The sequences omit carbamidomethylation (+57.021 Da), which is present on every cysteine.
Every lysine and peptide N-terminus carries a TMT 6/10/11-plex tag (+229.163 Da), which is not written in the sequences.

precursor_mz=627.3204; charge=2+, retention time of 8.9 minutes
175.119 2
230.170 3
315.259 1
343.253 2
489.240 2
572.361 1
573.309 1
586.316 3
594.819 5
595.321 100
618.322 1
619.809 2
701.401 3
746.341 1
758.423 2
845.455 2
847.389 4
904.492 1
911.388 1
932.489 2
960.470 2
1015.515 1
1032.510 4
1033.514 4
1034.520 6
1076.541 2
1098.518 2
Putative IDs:
1. LTQEGSSM[+15.9949]R - 0.90
Mods: oxidation on M8 | Matched intensity: 80% | Cleavages seen: 7 of 8 | Precursor neutral mass: 1252.626 Da | Order not shown by the fragments: T2-Q3
Fragment matches: 595.32 (prec-CH4SO++), 847.39 (y8-CH4SO), 230.17 (intact tag), 701.40 (b4), 175.12 (y1), 343.25 (b1), 932.49 (b7), 489.24 (y5-CH4SO), 845.46 (b6), 758.42 (b5), 904.49 (a7), 572.36 (b3), 315.26 (a1), 911.39 (y8), 746.34 (y7-CH4SO)

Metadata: Source organism: Thermochaetoides thermophila. Sample conditions: strain: CGMCC 3.17990; material: mycelium; medium: CCM medium; time: 3 days growth; temperature: 30, 50 and 55 °C mixed in one TMT set; fraction: 18. Peptides were produced with trypsin as the protease. How were the spectra acquired? On Q Exactive Plus, using HCD.